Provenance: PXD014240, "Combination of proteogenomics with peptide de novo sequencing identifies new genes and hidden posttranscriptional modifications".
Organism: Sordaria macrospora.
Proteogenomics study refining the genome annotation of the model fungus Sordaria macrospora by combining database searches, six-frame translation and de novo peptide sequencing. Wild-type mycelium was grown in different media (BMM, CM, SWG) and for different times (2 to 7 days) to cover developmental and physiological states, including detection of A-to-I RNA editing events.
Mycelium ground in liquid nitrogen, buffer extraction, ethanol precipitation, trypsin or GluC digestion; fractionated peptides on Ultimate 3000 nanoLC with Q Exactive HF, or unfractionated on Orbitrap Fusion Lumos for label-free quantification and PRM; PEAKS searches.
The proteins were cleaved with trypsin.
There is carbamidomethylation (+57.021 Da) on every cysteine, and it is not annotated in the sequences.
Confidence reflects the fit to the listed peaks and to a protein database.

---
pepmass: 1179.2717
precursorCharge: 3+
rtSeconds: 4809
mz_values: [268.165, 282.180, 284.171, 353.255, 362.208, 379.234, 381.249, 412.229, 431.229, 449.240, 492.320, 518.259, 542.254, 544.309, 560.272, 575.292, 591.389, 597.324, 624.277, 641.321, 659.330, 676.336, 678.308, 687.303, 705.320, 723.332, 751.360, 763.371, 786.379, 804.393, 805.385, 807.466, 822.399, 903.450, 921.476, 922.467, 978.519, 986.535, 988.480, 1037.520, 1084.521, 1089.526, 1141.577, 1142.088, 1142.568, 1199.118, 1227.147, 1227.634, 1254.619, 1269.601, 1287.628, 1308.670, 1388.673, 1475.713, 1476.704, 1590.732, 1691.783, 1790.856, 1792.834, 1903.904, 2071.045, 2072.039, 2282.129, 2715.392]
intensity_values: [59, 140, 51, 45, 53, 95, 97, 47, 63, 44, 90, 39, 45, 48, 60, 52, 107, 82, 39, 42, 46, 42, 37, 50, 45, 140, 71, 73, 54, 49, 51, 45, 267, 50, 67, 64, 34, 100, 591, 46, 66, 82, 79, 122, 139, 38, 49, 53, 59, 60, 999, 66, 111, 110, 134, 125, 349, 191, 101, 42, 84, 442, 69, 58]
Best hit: VVYSSSQAVYGLPLPAIVTDSTPTTPQSTYGAHK
Estimated probability: 99%
Modified residues: none
Molecular formula: C159H247N39O52
Theoretical neutral mass: 3534.7882 Da
Mass error: +1.4 ppm
Backbone bonds with an ion: 22 of 33
Source protein: NAD-dependent epimerase/dehydratase domain-containing protein (SMACR_09186, A0A8S8ZFX3)
Species: Sordaria macrospora
Observed mass: 3534.793 Da
Marked peaks: 268.165 [internal GLP] | 282.180 [internal LPA] | 284.171 [y2] | 362.208 [b3] | 379.234 [internal PLPA] | 381.249 [internal GLPL] | 412.229 [y4] | 431.229 [b4-H2O] | 449.240 [b4] | 492.320 [internal PLPAI] | 518.259 [b5-H2O] | 575.292 [y5] | 591.389 [internal PLPAIV] | 597.324 [internal PAIVTD] | 676.336 [y6] | 751.360 [b7] | 763.371 [y7] | 804.393 [b8-H2O] | 805.385 [b8-NH3] | 822.399 [b8] | 903.450 [b9-H2O] | 921.476 [b9] | 988.480 [y9] | 1084.521 [b10] | 1089.526 [y10] | 1141.577 [y22++] | 1142.088 [y22++ 13C] | 1254.619 [b12] | 1269.601 [y12-H2O] | 1287.628 [y12] | 1388.673 [y13] | 1475.713 [y14] | 1590.732 [y15] | 1691.783 [y16] | 1790.856 [y17] | 1903.904 [y18] | 2072.039 [y20] | 2282.129 [y22]